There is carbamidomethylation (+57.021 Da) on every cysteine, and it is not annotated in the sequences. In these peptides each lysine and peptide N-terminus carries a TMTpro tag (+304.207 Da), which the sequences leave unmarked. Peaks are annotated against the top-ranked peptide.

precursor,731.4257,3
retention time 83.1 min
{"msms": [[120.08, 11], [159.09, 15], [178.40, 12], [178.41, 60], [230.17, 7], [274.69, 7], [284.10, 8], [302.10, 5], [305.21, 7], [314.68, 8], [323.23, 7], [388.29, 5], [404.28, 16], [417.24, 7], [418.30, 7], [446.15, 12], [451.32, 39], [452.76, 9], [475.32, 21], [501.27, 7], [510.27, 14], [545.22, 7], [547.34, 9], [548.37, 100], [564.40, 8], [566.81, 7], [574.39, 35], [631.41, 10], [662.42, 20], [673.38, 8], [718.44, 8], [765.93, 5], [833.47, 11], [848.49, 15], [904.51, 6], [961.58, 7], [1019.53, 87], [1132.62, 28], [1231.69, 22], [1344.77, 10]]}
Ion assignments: y1 +K 451.32, y2 +P 548.37, y2(2+) 274.69, y3 +N 662.42, y4 +W 848.49, y5 +I 961.58, b1 +V 404.28, b2 +A 475.32, b3 +V 574.39, b4 +G 631.41, b5 +S 718.44, b6 +D 833.47, b7 +A 904.51, b8 +D 1019.53, b9 +L 1132.62, b10 +V 1231.69, b11 +I 1344.77, int DAD 302.10, Imm-W 159.09, whole tag 305.21
Top candidate: VAVGSDADLVIWNPK
Probability correct: 99%
Molecular formula: C88[13C]14H164N20[15N]4O28
Calculated mass: 2191.2498 Da
Bond coverage: 14 of 14
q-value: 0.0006
Protein's organism: Homo sapiens

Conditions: Species sampled: Homo sapiens. Recorded for this sample: strain: HCT116; material: cell lysate; extract: soluble fraction after 48-58 °C heat gradient; multiplexed treatments: water control, O-acetyl-ADP-ribose, ADP-ribose, nicotinamide, NAD, AMP (1 mM each). Protease for the digest: trypsin. Tandem mass spectra were obtained on Orbitrap Fusion Lumos by means of HCD fragmentation.